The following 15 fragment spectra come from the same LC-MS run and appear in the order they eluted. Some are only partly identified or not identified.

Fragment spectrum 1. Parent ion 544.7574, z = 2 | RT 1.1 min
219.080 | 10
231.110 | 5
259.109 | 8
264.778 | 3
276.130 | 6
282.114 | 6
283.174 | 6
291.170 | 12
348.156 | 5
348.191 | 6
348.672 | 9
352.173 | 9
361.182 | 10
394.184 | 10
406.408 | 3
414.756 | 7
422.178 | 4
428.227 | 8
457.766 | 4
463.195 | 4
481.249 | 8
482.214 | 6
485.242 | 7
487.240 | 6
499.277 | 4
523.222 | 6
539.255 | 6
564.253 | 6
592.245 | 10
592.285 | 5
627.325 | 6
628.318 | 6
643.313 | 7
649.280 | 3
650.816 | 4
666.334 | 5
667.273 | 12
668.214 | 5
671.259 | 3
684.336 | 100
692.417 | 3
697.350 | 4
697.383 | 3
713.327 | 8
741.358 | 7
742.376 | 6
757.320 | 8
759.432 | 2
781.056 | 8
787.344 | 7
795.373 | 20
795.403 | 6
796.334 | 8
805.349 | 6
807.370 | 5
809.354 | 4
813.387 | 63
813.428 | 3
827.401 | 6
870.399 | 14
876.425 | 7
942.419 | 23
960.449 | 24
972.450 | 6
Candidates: {"(+57.02)-AFEGQAHSGK": "likely"}
Annotated peaks:
ion	m/z
b2	276.130
y3	291.170
internal-GQAH	394.184
y4	428.227
b9-NH3^2	463.195
y5-H2O	481.249
y6	627.325
y7-H2O	666.334
y7	684.336
y8-H2O	795.373
y8	813.387
b9	942.419
y9	960.449

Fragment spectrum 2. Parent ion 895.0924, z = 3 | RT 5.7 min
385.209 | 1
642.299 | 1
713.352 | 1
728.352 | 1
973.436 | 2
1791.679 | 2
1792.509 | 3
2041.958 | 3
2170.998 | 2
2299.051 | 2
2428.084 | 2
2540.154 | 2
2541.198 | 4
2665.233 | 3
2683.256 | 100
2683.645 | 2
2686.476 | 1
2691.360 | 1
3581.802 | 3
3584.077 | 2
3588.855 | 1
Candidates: {"AALEQEAEEEKAPE(+57.02)KPEDVQEEK": "long shot", "AALEQEAEEEKAPEK(+57.02)PEDVQEEK": "long shot"}
The site of the modification is ambiguous.
Annotated peaks (first sequence):
ion	m/z
b4	385.209
b6	642.299
b7	713.352
y12^2	728.352
y8	973.436
y17	2041.958
y18	2170.998
y19	2299.051
y20	2428.084
y21	2541.198
parent	2683.256

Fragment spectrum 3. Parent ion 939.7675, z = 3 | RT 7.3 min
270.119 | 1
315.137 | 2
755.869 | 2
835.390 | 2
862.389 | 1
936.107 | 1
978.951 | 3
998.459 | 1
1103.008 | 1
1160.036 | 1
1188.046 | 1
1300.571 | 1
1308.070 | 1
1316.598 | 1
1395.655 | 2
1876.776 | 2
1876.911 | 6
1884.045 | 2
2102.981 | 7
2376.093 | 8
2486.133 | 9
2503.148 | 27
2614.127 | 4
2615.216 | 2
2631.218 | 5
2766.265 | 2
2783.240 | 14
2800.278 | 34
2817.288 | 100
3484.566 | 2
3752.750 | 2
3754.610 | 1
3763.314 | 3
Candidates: {"WQQGNTFTC(+57.02)SVLHEGLHNHH(+57.02)TEK": "long shot", "WQQGNTFTC(+57.02)SVLHEGLHNH(+57.02)HTEK": "long shot", "WQQGNTFTC(+57.02)SVLHEGLHNHHTE(+57.02)K": "long shot"}
The site of the modification is ambiguous.
Annotated peaks (first sequence):
ion	m/z
b7	862.389
b17^2	998.459
y20^2	1188.046
y11	1395.655
y17	2102.981
y21-NH3	2486.133
y21	2503.148
y22	2631.218
parent	2817.288

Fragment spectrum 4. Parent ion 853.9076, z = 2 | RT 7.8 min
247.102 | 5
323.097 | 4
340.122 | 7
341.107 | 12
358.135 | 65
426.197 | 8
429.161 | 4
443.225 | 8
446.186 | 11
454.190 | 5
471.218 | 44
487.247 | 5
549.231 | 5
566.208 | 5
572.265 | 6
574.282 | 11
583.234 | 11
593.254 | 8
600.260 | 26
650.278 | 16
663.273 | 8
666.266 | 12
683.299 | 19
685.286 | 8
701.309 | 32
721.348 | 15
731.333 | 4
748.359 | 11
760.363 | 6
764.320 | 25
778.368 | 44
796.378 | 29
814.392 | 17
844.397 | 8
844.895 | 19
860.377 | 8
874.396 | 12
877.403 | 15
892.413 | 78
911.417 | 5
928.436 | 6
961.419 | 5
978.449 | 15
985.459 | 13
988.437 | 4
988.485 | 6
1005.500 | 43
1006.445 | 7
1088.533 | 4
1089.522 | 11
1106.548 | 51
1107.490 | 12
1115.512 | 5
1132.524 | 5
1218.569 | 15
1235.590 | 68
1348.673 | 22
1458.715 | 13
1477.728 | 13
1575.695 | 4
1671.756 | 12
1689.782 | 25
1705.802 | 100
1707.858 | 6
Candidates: {"QVENETRDKSENEK with an M+1 precursor": "long shot"}
Annotated peaks:
ion	m/z
a4	443.225
b4-NH3	454.190
b4	471.218
a5	572.265
b5-NH3	583.234
b5	600.260
b6-H2O	683.299
b6	701.309
y12-NH3^2	731.333
parent-H2O^2	844.397
parent-NH3^2	844.895
y8-NH3	988.485
y8	1005.500
y9-H2O	1088.533
y9-NH3	1089.522
y9	1106.548
y10-NH3	1218.569
y10	1235.590
parent	1705.802

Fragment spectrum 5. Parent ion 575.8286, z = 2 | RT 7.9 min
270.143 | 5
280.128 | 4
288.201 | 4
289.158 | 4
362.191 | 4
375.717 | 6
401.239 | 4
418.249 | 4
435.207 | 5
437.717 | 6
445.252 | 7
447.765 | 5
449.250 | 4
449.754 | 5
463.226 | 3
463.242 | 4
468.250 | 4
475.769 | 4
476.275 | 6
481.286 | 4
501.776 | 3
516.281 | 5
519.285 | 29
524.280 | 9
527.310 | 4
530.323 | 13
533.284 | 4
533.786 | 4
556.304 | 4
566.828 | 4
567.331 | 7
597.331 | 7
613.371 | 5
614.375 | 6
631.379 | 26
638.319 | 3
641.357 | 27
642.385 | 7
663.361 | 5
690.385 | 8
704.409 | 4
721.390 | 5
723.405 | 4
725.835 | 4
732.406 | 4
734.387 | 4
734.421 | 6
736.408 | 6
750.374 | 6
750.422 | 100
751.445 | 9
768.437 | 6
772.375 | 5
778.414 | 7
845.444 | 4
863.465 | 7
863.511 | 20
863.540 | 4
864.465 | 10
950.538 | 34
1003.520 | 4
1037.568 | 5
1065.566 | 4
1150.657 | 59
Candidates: {"LSSLHT(-18.01)LELR": "likely"}
Annotated peaks:
ion	m/z
b3-H2O	270.143
y2	288.201
y6^2	375.717
b4	401.239
internal-HT(-18.01)LE	463.226
y8^2	475.769
y9^2	519.285
y4	530.323
parent-H2O^2	566.828
y5	613.371
y6-H2O	732.406
b7	734.421
y6	750.422
b8-H2O	845.444
b8	863.465
y7	863.511
y8	950.538
y9	1037.568
parent	1150.657

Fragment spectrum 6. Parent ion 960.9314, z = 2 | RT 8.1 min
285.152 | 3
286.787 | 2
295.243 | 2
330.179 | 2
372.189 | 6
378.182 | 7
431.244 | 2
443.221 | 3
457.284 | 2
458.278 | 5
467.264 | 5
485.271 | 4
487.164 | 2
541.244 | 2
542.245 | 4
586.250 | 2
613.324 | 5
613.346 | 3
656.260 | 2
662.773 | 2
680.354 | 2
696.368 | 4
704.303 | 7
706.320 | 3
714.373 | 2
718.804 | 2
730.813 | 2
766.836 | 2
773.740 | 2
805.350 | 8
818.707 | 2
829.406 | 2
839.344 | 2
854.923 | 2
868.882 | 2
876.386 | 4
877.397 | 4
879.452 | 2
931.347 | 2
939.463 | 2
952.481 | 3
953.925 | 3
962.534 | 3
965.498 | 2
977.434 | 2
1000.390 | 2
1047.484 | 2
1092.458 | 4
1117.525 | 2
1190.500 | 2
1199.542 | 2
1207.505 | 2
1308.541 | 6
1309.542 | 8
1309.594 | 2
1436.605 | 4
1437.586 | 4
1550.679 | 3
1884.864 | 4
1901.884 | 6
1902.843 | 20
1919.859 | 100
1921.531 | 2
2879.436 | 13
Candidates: {"(+57.02)-LNSLQTDDTATYYC(+57.02)AK": "likely"}
Annotated peaks:
ion	m/z
b2	285.152
b3	372.189
y3	378.182
internal-NSLQ	443.221
b4-H2O	467.264
b4	485.271
internal-YYC(+57.02)	487.164
y4	541.244
b5	613.324
b6-H2O	696.368
y5	704.303
b6	714.373
y12^2	718.804
y13-NH3^2	766.836
y6	805.350
b7	829.406
y7	876.386
y7+i	877.397
y8	977.434
y9	1092.458
b11-H2O	1199.542
y10	1207.505
y11	1308.541
y11+i	1309.542
y12	1436.605

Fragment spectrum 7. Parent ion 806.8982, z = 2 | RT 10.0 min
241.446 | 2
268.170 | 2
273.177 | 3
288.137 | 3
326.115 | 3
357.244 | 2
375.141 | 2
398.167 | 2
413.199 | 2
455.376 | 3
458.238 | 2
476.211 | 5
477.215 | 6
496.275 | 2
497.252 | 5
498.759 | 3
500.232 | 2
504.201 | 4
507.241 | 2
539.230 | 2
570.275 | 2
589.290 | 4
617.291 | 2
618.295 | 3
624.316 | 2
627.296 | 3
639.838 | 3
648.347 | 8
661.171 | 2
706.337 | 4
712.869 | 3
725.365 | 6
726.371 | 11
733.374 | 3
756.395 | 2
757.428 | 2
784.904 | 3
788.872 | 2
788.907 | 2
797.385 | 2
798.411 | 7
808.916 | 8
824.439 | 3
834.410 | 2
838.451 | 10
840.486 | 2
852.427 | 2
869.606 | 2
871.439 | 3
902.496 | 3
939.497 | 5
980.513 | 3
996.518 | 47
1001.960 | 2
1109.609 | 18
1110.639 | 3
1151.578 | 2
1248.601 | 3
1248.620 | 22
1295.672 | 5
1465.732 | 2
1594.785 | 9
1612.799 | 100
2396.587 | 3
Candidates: {"TSEWIGTIVEQH(+57.02)R": "long shot", "TSEWIGTLVEQH(+57.02)R": "long shot"}
The I/L forms fit the peaks equally well.
Annotated peaks (first sequence):
ion	m/z
internal-WIGT	458.238
a4	476.211
y3	497.252
y8^2	498.759
b4	504.201
b5	617.291
y10-NH3^2	639.838
y10^2	648.347
y11^2	712.869
y5	725.365
y12^2	756.395
y6	838.451
y7	939.497
y8	996.518
y9	1109.609
y10	1295.672
parent	1612.799

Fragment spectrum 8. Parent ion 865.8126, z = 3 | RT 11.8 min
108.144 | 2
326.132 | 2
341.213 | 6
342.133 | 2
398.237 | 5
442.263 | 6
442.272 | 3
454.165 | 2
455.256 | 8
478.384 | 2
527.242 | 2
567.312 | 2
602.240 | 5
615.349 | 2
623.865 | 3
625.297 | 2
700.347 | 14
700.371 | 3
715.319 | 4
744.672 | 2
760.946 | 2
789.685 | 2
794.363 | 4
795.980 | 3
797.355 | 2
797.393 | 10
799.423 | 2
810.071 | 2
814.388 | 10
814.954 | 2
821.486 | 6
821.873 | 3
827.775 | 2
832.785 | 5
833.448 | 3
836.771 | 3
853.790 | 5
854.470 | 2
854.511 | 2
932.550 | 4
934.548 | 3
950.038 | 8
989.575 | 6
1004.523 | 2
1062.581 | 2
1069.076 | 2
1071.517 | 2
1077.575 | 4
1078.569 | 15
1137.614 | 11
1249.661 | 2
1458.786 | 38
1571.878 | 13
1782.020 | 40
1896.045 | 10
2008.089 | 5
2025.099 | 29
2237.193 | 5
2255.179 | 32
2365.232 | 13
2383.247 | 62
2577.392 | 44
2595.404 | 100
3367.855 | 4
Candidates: unidentified

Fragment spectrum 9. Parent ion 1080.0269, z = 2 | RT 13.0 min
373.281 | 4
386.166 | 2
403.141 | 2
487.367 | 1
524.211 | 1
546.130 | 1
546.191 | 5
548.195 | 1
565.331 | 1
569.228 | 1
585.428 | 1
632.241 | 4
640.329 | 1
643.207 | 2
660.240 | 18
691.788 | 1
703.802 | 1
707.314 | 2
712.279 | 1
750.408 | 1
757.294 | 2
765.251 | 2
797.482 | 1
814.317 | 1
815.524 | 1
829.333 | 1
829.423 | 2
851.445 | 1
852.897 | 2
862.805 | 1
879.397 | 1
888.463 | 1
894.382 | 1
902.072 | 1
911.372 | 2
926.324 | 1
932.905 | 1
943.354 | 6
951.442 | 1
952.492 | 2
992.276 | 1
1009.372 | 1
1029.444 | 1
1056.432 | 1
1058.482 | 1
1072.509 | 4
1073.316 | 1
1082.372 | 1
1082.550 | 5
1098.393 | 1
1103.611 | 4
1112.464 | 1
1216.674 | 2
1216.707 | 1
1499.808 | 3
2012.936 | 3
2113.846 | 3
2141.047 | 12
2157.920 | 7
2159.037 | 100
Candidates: {"(+57.02)-AEQC(+57.02)NPGELC(+57.02)QETVLLIK": "likely"}
Annotated peaks:
ion	m/z
y3	373.281
b3	386.166
internal-QC(+57.02)N	403.141
b4	546.191
y5	585.428
a5	632.241
b5-NH3	643.207
b5	660.240
y13^2	750.408
b6	757.294
b7	814.317
y7	815.524
b8-NH3	926.324
b8	943.354
b9	1056.432
y9	1103.611
y10	1216.707
y13	1499.808
b17	2012.936
parent	2159.037

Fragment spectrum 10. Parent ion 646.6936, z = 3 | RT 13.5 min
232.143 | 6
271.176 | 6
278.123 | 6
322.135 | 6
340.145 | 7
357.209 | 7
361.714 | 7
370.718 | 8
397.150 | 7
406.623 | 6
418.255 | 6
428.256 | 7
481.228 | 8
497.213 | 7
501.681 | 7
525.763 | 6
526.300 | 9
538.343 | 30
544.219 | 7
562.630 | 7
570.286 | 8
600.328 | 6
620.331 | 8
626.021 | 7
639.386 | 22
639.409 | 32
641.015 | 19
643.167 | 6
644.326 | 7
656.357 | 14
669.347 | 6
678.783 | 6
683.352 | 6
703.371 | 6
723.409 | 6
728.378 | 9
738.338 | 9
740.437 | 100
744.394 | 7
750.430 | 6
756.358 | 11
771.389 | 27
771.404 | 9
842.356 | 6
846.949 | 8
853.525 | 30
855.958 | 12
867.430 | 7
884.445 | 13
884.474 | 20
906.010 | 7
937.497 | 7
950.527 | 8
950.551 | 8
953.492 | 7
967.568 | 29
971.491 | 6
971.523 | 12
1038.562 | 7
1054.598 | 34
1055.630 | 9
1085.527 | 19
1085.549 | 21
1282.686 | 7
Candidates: {"KVEGLEN(+0.98)LSNLTTLHLR": "near certain"}
Annotated peaks:
ion	m/z
y2-NH3	271.176
b3	357.209
y6-H2O^2	361.714
y6^2	370.718
y7-H2O^2	418.255
y4	538.343
y5	639.386
parent-NH3^3	641.015
b6	656.357
y6-NH3	723.409
y6	740.437
b7	771.389
y15-H2O^2	846.949
y7	853.525
y15^2	855.958
b8-NH3	867.430
b8	884.474
y8-NH3	950.551
b9-H2O	953.492
y8	967.568
b9	971.491
y9	1054.598
b10	1085.549
y11	1282.686

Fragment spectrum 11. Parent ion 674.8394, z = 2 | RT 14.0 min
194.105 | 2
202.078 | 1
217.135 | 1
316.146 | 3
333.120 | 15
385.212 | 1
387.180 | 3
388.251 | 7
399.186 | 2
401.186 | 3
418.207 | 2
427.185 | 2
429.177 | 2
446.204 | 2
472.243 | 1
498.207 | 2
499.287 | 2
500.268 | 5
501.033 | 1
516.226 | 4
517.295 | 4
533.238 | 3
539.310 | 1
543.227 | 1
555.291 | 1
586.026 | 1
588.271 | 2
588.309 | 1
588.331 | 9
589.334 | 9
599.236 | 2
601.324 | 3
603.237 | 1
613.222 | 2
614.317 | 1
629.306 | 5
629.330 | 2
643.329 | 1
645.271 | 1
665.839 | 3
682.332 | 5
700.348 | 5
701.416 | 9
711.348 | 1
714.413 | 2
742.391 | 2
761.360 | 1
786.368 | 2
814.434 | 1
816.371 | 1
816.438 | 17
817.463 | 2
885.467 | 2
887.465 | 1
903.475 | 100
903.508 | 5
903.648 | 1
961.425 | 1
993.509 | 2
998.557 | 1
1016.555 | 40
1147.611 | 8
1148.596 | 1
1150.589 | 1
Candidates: unknown

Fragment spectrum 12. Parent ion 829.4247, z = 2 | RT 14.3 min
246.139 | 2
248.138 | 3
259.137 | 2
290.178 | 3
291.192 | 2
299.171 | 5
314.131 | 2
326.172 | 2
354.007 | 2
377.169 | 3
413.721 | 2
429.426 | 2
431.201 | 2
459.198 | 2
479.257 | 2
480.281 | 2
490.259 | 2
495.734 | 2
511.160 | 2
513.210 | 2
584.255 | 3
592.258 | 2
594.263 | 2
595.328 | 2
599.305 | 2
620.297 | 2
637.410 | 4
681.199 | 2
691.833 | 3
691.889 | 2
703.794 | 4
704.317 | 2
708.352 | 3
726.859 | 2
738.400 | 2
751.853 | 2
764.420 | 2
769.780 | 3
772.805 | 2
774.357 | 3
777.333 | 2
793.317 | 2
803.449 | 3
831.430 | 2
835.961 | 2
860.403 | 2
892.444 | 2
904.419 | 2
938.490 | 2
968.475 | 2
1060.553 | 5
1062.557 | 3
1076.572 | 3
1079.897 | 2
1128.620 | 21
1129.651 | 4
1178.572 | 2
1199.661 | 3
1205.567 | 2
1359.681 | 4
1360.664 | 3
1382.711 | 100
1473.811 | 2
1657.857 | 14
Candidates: {"NALC(+57.02)APEVISLIN(+0.98)SR": "likely"}
Annotated peaks:
ion	m/z
b3	299.171
y3	377.169
a4	431.201
b4	459.198
y4	490.259
b5-NH3	513.210
y7	803.449
b9	968.475
y10	1128.620
y11	1199.661
y12	1359.681

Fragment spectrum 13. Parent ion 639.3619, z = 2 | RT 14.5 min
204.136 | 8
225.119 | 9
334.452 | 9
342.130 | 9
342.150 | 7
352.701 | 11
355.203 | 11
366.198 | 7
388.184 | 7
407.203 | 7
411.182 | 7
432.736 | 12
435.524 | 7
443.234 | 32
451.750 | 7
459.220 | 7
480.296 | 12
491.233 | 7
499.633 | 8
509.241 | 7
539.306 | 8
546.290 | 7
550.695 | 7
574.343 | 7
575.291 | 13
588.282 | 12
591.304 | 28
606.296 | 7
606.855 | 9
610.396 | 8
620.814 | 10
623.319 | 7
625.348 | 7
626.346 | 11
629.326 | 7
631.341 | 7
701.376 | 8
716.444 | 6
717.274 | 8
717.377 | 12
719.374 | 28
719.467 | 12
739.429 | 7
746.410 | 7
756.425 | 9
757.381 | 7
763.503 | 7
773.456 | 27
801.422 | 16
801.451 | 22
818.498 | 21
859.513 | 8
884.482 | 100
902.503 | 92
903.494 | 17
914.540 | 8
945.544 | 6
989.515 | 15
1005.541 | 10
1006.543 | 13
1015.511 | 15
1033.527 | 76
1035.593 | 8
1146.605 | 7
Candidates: {"(+57.02)-YLEKPITMLL": "long shot", "YLEK(+57.02)PITMLL": "long shot", "YLE(+57.02)KPITMLL": "long shot"}
The site of the modification is ambiguous.
Annotated peaks (first sequence):
ion	m/z
b7-NH3^2	443.234
b7^2	451.750
b4	591.304
b6	801.451
b7-H2O	884.482
b7	902.503
a8	1005.541
b8-H2O	1015.511
b8	1033.527
b9	1146.605

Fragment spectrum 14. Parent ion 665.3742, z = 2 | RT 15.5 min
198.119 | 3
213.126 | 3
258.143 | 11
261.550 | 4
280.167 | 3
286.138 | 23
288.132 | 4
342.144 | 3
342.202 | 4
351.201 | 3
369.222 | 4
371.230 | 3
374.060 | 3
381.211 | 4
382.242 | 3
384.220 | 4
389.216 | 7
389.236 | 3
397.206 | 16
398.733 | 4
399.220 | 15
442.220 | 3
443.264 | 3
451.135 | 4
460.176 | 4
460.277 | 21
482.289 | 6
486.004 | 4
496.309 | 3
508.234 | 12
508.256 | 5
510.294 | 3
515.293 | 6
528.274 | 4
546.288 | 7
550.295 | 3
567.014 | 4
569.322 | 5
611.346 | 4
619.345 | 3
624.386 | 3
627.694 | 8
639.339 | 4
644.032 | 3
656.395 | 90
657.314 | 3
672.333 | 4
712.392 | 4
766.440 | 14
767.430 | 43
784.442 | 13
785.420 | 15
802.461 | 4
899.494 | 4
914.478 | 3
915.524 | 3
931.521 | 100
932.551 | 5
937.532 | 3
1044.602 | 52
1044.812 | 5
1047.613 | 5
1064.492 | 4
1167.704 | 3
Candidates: {"(+57.02)-DLLFQPVAELK": "toss-up", "D(+57.02)LLFQPVAELK": "long shot"}
The site of the modification is ambiguous.
Annotated peaks (first sequence):
ion	m/z
a2	258.143
b2	286.138
a3	371.230
b3-H2O	381.211
y7-NH3^2	384.220
internal-LFQ	389.216
y3	389.236
internal-PVAE	397.206
b3	399.220
y4	460.277
b4-H2O	528.274
b4	546.288
y6	656.395
b5-NH3	657.314
y7-H2O	766.440
y7-NH3	767.430
y7	784.442
y8-NH3	914.478
y8	931.521
y9	1044.602

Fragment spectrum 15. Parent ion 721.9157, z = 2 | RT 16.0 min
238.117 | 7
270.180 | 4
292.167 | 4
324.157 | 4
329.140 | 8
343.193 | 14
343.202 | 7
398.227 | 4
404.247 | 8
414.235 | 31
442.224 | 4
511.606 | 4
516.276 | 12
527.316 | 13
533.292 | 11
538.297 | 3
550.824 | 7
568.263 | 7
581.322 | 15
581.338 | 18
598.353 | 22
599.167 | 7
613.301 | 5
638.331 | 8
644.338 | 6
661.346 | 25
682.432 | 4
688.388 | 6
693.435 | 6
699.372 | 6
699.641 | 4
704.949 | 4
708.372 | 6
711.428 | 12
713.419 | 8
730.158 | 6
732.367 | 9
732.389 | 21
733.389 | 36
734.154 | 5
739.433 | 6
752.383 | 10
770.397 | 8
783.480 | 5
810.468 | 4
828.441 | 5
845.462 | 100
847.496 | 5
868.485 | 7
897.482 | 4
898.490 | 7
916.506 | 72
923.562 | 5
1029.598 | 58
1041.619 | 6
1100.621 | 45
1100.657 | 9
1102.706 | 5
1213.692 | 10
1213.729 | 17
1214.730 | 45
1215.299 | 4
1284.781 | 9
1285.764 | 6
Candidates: {"(+57.02)-TALALAIAQELGSK": "likely"}
Annotated peaks:
ion	m/z
b3	343.202
y4	404.247
b4	414.235
y5-NH3	516.276
b5	527.316
y5	533.292
y11^2	550.824
b6	598.353
y6-NH3	644.338
y6	661.346
b7-H2O	693.435
b7	711.428
y7	732.389
y8-NH3	828.441
y8	845.462
y9-H2O	898.490
y9	916.506
y10	1029.598
y11	1100.621
y12	1213.729

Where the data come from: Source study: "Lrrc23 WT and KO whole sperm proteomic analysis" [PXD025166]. Sample: Mus musculus. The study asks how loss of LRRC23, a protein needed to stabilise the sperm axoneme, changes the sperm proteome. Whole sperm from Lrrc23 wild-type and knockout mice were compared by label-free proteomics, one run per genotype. Sperm lysed in 6 M urea, methanol-chloroform precipitation, Rapigest, DTT reduction, iodoacetamide alkylation, in-solution trypsin digestion, C18 tip cleanup; nanoLC C18 18-min gradient on timsTOF Pro, positive mode. Conditions of this sample: material: sperm; genotype: wild type; extract: urea lysate, trypsin digest. Peptides were produced with trypsin as the protease. The peptides were measured on timsTOF Pro.